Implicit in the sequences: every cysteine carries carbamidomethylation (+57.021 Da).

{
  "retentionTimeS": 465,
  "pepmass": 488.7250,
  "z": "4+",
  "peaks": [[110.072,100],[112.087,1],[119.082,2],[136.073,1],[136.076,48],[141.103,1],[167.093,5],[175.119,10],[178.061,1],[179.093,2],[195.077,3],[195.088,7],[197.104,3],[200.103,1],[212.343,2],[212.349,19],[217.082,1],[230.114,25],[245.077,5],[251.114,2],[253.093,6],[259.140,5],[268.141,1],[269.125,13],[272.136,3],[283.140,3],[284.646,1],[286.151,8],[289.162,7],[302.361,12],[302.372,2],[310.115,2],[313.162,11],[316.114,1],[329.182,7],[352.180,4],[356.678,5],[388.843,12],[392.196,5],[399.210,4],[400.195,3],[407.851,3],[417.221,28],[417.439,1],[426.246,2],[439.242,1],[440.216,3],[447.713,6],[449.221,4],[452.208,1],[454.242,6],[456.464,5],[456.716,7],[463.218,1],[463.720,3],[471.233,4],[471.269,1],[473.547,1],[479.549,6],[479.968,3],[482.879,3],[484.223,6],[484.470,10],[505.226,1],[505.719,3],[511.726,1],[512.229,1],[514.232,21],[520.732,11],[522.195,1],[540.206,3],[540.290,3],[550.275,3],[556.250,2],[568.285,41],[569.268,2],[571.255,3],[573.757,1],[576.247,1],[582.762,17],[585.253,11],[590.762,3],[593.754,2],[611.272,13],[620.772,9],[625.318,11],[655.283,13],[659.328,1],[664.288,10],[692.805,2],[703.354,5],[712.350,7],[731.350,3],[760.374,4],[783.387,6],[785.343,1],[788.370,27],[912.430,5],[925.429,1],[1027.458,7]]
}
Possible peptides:
* ERPANYGHDEASHAQNR (prob. 99%)
Chemical formula: C79H118N30O29
Theoretical neutral mass: 1950.8681 Da
Mass error: +1.4 ppm
Share of listed intensity explained: 82%
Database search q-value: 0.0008
Protein match: Peptidoglycan-associated lipoprotein (pal, P26493)
Location: 150-166
Taxon: Legionella pneumophila
Peak assignments: immonium H 110.072, immonium R-NH3 112.087, immonium Y 136.076, int GH-CO 167.093, y1 175.119, int GH 195.088, int AQ 200.103, int DE-CO 217.082, int DE 245.077, int HD 253.093, b2-H2O 268.141, b2-NH3 269.125, y2-NH3 272.136, int PAN 283.140, b5²⁺ 284.646, b2 286.151, y2 289.162, int GHD 310.115, y5²⁺ 313.162, int DEA 316.114, y6²⁺ 356.678, y10³⁺ 388.843, y7²⁺ 392.196, y3-H2O 399.210, y3-NH3 400.195, y11³⁺ 407.851, y3 417.221, y15⁴⁺ 417.439, a4 426.246, int RPAN 439.242, y8-H2O²⁺ 447.713, b4 454.242, y16⁴⁺ 456.464, y8²⁺ 456.716, b8²⁺ 463.218, y4-NH3 471.233, precursor-H2O⁴⁺ 484.223, precursor-NH3⁴⁺ 484.470, y9-H2O²⁺ 505.226, y9-NH3²⁺ 505.719, b9-H2O²⁺ 511.726, b9-H2O²⁺+i 512.229, y9²⁺ 514.232, b9²⁺ 520.732, a5 540.290, b5-H2O 550.275, y15³⁺ 556.250, b5 568.285, y10-H2O²⁺ 573.757, b10-H2O²⁺ 576.247, y10²⁺ 582.762, b10²⁺ 585.253, y11²⁺ 611.272, b11²⁺ 620.772, y5 625.318, b12-H2O²⁺ 655.283, b12²⁺ 664.288, y12²⁺ 692.805, a6 703.354, y6 712.350, b6 731.350, a7 760.374, y7 783.387, y14²⁺ 785.343, b7 788.370, y8 912.430, b8 925.429, y9 1027.458

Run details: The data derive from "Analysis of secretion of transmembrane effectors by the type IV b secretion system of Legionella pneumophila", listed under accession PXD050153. Sample: Legionella pneumophila. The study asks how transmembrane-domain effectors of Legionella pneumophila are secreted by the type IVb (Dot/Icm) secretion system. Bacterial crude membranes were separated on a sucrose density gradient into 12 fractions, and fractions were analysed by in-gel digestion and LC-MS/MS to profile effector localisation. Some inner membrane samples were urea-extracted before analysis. Proteins were proteolysed with trypsin. Instrument and fragmentation method: Q Exactive, HCD.